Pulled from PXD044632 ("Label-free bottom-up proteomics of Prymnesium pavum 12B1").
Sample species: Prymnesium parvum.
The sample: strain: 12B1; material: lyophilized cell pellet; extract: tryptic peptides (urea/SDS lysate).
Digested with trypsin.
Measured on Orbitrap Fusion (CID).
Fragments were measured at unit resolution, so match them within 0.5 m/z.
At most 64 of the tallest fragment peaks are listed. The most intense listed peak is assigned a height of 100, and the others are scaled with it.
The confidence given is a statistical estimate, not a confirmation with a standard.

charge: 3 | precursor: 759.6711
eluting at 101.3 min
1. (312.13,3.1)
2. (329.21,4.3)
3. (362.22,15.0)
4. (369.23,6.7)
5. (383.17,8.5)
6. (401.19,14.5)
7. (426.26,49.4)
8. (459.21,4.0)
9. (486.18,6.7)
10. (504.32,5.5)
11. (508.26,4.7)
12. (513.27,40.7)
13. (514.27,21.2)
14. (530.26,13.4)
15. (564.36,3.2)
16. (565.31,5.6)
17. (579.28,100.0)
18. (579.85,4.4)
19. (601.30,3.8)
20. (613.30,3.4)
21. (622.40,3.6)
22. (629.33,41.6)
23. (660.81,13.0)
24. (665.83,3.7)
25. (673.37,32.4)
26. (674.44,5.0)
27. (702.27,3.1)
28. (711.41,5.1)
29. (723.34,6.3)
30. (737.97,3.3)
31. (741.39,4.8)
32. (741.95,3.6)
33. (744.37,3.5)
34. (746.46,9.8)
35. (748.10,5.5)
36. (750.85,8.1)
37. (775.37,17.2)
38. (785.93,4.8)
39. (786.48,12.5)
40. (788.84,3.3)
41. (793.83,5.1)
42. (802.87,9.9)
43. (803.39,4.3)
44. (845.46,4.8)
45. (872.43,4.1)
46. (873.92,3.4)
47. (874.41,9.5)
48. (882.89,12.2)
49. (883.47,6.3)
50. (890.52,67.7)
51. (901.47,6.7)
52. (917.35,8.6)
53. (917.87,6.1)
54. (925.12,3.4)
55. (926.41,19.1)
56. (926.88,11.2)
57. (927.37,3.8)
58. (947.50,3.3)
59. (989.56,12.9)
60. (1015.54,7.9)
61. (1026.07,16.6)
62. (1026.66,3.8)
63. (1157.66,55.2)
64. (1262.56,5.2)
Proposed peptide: MHIDTLYDC[+57.0215]LNDLC[+57.0215]SPPGR
Est. probability: 99%
Molecular formula: C95H149N27O32S3; Precursor mass error: -4.8 ppm; Explained intensity: 33%; Bond coverage: 10 of 18; Observed mass: 2275.991 Da; Residues the ladder does not order: M1-L6, C9-L10, P17-R19
Ions assigned: y4 (426.26), y5 (513.27), y6 (673.37), b15^2+ (926.41), b8 (989.56), y7 (786.48), b14^2+ (882.89), b13^2+ (802.87), b12^2+ (746.46), b7 (874.41), b15-18^2+ (917.35), y9 (1015.54), y8 (901.47), b10 (1262.56), b6 (711.41), y6 M+1 (674.44), y9^2+ (508.26), y3 (329.21), b14-18^2+ (873.92), y12^2+ (702.27)